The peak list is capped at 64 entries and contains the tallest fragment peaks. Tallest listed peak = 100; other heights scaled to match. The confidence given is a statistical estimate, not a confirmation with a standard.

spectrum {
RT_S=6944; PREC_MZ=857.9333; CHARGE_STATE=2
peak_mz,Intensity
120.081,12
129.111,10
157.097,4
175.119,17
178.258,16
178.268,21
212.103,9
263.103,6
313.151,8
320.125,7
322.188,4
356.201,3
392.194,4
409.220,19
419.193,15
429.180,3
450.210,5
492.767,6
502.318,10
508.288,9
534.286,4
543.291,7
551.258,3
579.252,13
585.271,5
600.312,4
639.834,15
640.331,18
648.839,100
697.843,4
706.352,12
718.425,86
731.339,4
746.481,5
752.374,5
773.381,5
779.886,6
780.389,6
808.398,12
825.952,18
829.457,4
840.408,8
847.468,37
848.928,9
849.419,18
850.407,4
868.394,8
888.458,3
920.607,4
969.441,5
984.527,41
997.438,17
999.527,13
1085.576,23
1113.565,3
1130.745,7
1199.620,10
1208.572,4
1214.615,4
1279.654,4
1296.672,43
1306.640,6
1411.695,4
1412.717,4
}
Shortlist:
1. VGFDPNTHEPIVSFR (confidence 0.99)
Chemical formula: C78H115N21O23 | Mass error: +2.7 ppm | Matched intensity: 80% | Backbone bonds with an ion: 13 of 14 | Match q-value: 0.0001 | Source protein: Multifunctional fusion protein (secD1, Q2KCI9) | Position in protein: 255-269 | Neutral mass: 1713.852 Da | Order taken from the database: P10-I11
Matched peaks:
- 175.119: y1
- 322.188: y2
- 409.220: y3
- 508.288: y4
- 718.425: y6
- 847.468: y7
- 984.527: y8
- 492.767: y8^2
- 1085.576: y9
- 543.291: y9^2
- 1199.620: y10
- 600.312: y10^2
- 1296.672: y11
- 648.839: y11^2
- 1411.695: y12
- 706.352: y12^2
- 779.886: y13^2
- 808.398: y14^2
- 157.097: b2
- 419.193: b4
- 731.339: b7
- 868.394: b8
- 997.438: b9
- 1306.640: b12
- 392.194: y3-NH3
- 829.457: y7-H2O
- 534.286: y9-H2O^2
- 1279.654: y11-NH3
- 639.834: y11-H2O^2
- 640.331: y11-NH3^2
- 697.843: y12-NH3^2
- 969.441: a9
- 848.928: p-H2O^2
- 849.419: p-NH3^2
- 212.103: internal PN
- 263.103: internal FD
- 313.151: internal PNT
- 320.125: internal GFD
- 450.210: internal PNTH
- 579.252: internal PNTHE
- 120.081: immonium F
- 780.389: y13^2+i

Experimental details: Sampled organism(s): Rhizobium etli CFN 42. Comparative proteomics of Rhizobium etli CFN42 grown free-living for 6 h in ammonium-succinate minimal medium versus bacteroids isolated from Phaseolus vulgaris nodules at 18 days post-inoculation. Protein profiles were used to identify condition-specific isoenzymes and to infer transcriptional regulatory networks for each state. Sample conditions: strain: CFN42; material: free-living cells; setting: free-living culture; time: 6 h growth; medium: minimal medium with ammonium chloride and succinate. enzyme=trypsin. Acquired on LTQ with HCD.